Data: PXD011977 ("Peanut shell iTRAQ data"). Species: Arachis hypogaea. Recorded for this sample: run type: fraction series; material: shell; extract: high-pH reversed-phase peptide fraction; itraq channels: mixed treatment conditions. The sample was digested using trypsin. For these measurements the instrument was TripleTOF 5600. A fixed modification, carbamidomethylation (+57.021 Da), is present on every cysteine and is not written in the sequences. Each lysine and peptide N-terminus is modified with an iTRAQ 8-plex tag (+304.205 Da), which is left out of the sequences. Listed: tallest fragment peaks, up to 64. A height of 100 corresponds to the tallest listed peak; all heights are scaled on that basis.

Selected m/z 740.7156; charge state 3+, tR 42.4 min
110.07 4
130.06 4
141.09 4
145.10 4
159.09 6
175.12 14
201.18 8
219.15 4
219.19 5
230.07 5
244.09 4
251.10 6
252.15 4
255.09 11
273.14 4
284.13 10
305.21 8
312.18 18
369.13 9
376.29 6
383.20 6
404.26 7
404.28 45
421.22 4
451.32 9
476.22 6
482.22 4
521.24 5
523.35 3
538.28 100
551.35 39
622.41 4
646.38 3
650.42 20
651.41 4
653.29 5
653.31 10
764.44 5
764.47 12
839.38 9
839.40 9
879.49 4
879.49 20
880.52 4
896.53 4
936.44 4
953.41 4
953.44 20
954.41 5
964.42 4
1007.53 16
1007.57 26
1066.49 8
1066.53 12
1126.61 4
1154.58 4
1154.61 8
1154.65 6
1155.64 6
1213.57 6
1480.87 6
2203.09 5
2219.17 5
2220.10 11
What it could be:
* VFVNDQFLNWDPEHR: confident
Calculated mass: 2219.1067 Da
Matched intensity: 56%
Bond coverage: 13 of 14
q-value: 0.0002
Order taken from the database: P12-E13
Matched peaks:
- 175.12: y1
- 312.18: y2
- 538.28: y4
- 653.31: y5
- 839.38: y6
- 953.41: y7
- 1066.49: y8
- 1213.57: y9
- 404.28: b1
- 551.35: b2
- 650.42: b3
- 764.47: b4
- 879.49: b5
- 1007.53: b6
- 1154.61: b7
- 521.24: y4-17
- 376.29: a1
- 523.35: a2
- 622.41: a3
- 1126.61: a7
- 244.09: int DQ
- 476.22: int FVND
- 110.07: immonium H
- 305.21: tag ion